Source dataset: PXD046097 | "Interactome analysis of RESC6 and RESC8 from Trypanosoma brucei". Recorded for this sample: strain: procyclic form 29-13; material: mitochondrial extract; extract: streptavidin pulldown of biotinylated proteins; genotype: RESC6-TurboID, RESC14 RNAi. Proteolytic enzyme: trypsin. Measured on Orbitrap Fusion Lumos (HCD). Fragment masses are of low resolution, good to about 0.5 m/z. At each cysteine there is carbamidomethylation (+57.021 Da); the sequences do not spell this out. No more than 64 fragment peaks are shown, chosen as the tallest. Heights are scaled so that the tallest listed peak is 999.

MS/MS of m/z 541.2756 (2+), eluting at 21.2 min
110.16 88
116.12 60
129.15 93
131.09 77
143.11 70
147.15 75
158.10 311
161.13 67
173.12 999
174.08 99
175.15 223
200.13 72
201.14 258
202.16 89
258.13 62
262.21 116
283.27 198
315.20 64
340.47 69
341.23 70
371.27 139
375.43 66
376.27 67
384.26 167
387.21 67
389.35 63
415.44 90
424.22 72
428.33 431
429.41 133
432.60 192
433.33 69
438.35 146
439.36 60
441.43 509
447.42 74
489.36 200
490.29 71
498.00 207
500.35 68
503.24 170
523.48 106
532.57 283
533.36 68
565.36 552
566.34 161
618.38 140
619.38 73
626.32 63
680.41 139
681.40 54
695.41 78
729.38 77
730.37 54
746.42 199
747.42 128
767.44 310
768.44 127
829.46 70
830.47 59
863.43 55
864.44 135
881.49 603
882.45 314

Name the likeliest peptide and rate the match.
SLNSDHGPVR (almost certain)

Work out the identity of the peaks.
  175.15 y1
  371.27 y3
  428.33 y4
  565.36 y5
  283.27 y5(2+)
  680.41 y6
  767.44 y7
  881.49 y8
  441.43 y8(2+)
  498.00 y9(2+)
  201.14 b2
  315.20 b3
  158.10 y1-NH3
  863.43 y8-H2O
  864.44 y8-NH3
  384.26 b4-H2O
  500.35 b5-NH3
  173.12 a2
  626.32 a6
  532.57 prec-H2O(2+)
  110.16 imm. H
  429.41 y4 isotope
  566.34 y5 isotope
  681.40 y6 isotope
  768.44 y7 isotope
  882.45 y8 isotope

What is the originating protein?
ATP-dependent RNA helicase (Tb04.1H19.1490, D6XFK8), residues 330 to 339.

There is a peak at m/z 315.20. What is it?
m/z 315.20 represents b3, namely the first 3 residues (SLN), charge 1+.

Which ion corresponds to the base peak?
The signal at m/z 173.12 corresponds to a2, namely the first 2 residues (SL), charge 1+, minus CO.

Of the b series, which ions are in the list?
b2 and b3.